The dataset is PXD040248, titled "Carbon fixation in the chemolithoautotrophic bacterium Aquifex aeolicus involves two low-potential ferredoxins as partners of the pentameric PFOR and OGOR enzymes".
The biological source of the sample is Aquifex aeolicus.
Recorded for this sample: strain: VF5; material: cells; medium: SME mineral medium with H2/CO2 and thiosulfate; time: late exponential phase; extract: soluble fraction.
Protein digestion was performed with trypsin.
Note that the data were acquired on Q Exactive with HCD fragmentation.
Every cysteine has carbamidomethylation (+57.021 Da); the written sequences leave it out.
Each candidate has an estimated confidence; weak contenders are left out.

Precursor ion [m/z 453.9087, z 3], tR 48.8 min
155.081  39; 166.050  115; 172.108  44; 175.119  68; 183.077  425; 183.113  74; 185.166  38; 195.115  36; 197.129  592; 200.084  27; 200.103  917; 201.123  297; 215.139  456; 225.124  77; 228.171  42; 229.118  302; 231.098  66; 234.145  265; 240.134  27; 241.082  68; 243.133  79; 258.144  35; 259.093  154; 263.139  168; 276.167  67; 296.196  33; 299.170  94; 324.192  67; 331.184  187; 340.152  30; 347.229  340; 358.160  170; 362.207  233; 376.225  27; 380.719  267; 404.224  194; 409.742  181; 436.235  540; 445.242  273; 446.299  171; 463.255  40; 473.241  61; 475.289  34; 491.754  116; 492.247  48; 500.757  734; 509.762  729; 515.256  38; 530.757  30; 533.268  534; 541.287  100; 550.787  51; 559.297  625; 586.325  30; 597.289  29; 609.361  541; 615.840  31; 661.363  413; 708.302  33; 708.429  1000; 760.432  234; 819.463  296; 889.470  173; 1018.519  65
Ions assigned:
m/z 175.119: y1
m/z 276.167: y2
m/z 404.224: y3
m/z 533.268: y4
m/z 661.363: y5
m/z 331.184: y5^2+
m/z 760.432: y6
m/z 380.719: y6^2+
m/z 889.470: y7
m/z 445.242: y7^2+
m/z 1018.519: y8
m/z 509.762: y8^2+
m/z 559.297: y9^2+
m/z 615.840: y10^2+
m/z 243.133: b2
m/z 515.256: y4-H2O
m/z 436.235: y7-H2O^2+
m/z 500.757: y8-H2O^2+
m/z 550.787: y9-NH3^2+
m/z 225.124: b2-H2O
m/z 324.192: b3-H2O
m/z 215.139: a2
m/z 201.123: int(VE-CO)
m/z 228.171: int(VK)
m/z 229.118: int(VE)
m/z 231.098: int(EE-CO)
m/z 240.134: int(KE-H2O)
m/z 241.082: int(EE-H2O)
m/z 258.144: int(KE)
m/z 259.093: int(EE)
m/z 340.152: int(VEE-H2O)
m/z 358.160: int(VEE)
Call: EIVEEVKEQTR [0.99]
Elemental formula: C57H98N16O22
Calculated mass: 1358.7042 Da
Precursor error: +0.1 ppm
Matched intensity: 53%
Bond coverage: 10 of 10
Protein match: Carbamoyl phosphate synthase large chain, C-terminal section (carB2, O67233)
Species: Aquifex aeolicus
Observed mass: 1358.704 Da
Residues whose order the peaks leave open: none
Probably co-isolated: AQVYVLSK, charge 2, m/z 454.27; its peaks: b2 200.103, y2 234.145, b3 299.170, y3 347.229, y4 446.299, y5 609.361, y6 708.429